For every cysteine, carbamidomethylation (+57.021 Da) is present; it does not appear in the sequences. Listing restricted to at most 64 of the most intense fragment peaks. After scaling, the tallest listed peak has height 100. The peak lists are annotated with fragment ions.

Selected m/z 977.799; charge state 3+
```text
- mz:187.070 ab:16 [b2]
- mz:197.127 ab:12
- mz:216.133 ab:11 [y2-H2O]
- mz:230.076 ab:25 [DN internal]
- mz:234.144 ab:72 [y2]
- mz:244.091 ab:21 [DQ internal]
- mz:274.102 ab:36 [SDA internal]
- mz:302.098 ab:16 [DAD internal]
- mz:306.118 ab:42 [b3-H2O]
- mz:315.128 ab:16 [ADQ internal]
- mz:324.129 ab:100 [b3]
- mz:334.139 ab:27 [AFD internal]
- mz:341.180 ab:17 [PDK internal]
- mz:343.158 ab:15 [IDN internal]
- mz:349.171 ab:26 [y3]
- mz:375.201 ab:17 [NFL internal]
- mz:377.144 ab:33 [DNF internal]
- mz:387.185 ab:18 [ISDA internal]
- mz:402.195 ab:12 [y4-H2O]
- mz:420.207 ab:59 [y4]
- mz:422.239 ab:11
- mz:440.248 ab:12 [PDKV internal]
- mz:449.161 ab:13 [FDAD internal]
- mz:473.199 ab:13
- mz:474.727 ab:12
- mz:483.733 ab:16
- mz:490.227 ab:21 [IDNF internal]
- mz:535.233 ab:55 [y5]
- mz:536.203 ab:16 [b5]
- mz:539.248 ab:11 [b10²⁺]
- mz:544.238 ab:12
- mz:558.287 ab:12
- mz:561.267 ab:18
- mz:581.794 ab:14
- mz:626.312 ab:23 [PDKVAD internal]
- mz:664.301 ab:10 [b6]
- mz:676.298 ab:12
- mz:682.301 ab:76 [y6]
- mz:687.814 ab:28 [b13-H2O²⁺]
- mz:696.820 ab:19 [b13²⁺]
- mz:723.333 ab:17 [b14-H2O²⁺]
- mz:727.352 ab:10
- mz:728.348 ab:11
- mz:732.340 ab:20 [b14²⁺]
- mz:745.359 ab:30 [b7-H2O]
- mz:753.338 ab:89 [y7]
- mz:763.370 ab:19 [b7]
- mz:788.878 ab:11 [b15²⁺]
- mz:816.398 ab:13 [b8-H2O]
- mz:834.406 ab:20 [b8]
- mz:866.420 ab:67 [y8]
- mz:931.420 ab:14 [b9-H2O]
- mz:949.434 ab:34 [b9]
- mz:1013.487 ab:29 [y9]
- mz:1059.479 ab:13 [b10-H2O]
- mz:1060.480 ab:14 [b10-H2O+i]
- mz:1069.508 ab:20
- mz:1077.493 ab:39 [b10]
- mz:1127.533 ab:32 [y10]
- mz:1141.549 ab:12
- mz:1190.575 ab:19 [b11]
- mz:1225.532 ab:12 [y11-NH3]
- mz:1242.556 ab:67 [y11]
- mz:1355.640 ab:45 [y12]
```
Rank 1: EGHPDKVADQISDALIDNFLAFDADSK (almost certain)
PTMs: none
Chemical formula: C128H195N33O46
Theoretical neutral mass: 2930.3934 Da
Matched intensity: 89%
Bond coverage: 22 of 26
Protein match: S-adenosylmethionine synthase (metK, A5FJU1)
Organism: Flavobacterium johnsoniae
Neutral mass: 2930.375 Da

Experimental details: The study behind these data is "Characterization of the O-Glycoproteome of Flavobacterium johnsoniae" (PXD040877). Sample species: Flavobacterium johnsoniae UW101. Experimental condition: strain: UW101; material: soluble fraction; extract: SDS-PAGE gel bands, trypsin digest. The protein sample was treated with trypsin for digestion. Measurements were performed with Orbitrap Fusion Lumos as the instrument.